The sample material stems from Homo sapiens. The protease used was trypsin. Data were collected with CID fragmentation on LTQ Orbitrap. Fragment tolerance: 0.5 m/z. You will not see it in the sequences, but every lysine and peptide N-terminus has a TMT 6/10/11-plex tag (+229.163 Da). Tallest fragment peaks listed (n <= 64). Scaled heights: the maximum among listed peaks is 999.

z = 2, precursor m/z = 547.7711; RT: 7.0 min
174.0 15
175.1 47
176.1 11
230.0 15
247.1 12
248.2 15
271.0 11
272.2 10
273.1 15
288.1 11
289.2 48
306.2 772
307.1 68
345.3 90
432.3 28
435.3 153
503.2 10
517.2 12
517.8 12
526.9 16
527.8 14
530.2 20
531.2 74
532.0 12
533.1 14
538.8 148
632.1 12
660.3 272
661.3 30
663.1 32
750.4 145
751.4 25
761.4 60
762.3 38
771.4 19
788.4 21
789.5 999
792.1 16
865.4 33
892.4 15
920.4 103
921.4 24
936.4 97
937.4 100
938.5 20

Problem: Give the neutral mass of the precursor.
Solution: 1093.528 Da, i.e. (m/z − 1.00728) × 2.

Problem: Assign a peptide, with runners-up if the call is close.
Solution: DSVEEMR
How sure: 99%

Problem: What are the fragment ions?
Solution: 789.5 (b5), 306.2 (y2), 660.3 (b4), 435.3 (y3), 538.8 (p-H2O++), 750.4 (y6), 920.4 (b6), 345.3 (b1), 531.2 (b3), 761.4 (a5), 289.2 (y2-NH3), 175.1 (y1), 663.1 (y5), 661.3 (b4 iso1), 432.3 (b2), 751.4 (y6 iso1), 921.4 (b6 iso1)

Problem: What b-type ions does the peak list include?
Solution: b1, b2, b3, b4, b5 and b6.

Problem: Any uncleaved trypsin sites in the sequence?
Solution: The peptide contains none.

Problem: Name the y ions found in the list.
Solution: y1, y2, y3, y5 and y6.